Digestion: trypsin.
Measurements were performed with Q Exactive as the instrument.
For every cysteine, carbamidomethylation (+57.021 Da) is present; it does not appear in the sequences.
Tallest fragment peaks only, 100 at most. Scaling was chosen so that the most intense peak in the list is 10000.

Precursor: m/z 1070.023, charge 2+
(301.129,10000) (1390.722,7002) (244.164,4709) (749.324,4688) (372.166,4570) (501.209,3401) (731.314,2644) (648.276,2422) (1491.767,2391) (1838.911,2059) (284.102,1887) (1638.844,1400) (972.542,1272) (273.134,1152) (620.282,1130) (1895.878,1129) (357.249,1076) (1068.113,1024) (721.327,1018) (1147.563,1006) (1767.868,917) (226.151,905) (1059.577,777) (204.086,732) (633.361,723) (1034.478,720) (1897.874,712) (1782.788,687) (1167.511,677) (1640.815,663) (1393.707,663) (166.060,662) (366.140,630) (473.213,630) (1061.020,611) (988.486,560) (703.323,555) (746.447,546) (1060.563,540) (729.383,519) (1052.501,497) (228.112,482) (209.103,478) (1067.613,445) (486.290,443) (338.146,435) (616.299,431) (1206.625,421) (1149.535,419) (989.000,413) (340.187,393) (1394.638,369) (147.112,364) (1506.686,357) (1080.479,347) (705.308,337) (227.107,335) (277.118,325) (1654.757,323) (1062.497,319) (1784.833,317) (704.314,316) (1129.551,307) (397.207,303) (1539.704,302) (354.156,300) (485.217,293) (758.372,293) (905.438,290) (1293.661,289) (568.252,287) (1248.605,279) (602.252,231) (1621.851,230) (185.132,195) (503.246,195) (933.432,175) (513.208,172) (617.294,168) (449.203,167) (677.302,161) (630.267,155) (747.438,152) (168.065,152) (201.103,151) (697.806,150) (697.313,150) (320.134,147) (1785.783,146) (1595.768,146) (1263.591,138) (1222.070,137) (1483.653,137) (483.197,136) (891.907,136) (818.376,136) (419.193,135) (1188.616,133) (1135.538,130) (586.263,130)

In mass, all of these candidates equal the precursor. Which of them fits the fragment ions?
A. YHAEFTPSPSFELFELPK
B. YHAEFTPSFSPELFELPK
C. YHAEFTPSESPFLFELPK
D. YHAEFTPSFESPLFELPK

YHAEFTPSFSPELFELPK, choice B. The number of matched b and y ions is 24 for A, 28 for B, 24 for C and 26 for D.

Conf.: 0.99
Ions assigned: {"y1+": 147.112, "y2+": 244.164, "y3+": 357.249, "y4+": 486.290, "y5+": 633.361, "y6+": 746.447, "y8+": 972.542, "y9+": 1059.577, "y10+": 1206.625, "y11+": 1293.661, "y12+": 1390.722, "y13+": 1491.767, "y14+": 1638.844, "y15+": 1767.868, "y16+": 1838.911, "y17++": 988.486, "b2+": 301.129, "b3+": 372.166, "b4+": 501.209, "b5+": 648.276, "b6+": 749.324, "b9+": 1080.479, "b10+": 1167.511, "b12++": 697.313, "b13+": 1506.686, "b15+": 1782.788, "b15++": 891.907, "b16+": 1895.878, "y10-H2O+": 1188.616, "b3-H2O+": 354.156, "b4-H2O+": 483.197, "b5-H2O+": 630.267, "b6-H2O+": 731.314, "b14-H2O++": 818.376, "a2+": 273.134, "a4+": 473.213, "a5+": 620.282, "a6+": 721.327, "parent-H2O++": 1061.020, "int(HA)": 209.103, "int(EF)": 277.118, "int(HAE-H2O)": 320.134, "int(HAE)": 338.146, "int(PEL)": 340.187, "int(PSFS)": 419.193, "int(AEFT)": 449.203, "int(HAEF)": 485.217, "int(PELFE)": 616.299, "int(PELFEL)": 729.383}